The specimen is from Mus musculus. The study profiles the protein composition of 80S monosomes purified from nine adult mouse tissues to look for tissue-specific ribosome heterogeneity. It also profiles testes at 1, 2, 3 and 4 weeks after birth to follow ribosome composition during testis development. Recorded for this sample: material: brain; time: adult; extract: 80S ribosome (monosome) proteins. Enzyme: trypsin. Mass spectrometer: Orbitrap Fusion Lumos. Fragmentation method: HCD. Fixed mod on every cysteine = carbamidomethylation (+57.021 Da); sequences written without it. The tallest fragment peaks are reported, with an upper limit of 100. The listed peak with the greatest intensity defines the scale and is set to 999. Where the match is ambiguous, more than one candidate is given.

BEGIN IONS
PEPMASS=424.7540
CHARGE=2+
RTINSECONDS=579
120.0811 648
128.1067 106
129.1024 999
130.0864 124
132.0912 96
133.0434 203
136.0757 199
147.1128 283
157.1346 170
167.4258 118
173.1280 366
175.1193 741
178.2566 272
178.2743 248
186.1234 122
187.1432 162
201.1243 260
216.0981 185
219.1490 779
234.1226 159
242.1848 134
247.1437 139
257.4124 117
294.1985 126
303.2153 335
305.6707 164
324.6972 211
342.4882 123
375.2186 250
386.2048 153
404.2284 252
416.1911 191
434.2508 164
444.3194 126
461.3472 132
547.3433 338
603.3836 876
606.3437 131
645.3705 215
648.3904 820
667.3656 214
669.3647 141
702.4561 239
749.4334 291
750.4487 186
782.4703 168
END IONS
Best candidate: VTTLMKR (confidence 99%)
Precursor mass error: -1.8 ppm
Matched intensity: 30%
Cleavages seen: 6 of 6
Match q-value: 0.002
Protein: CaM kinase-like vesicle-associated protein (Camkv, Q3UHL1)
Residues: 319-325
Organism: Mus musculus
Observed mass: 847.493 Da
Residues the ladder does not order: none
Peak identities: 648.3904 [y5] | 175.1193 [y1] | 173.1280 [a2] | 547.3433 [y4] | 303.2153 [y2] | 749.4334 [y6] | 201.1243 [b2] | 375.2186 [y6(2+)] | 324.6972 [y5(2+)] | 434.2508 [y3]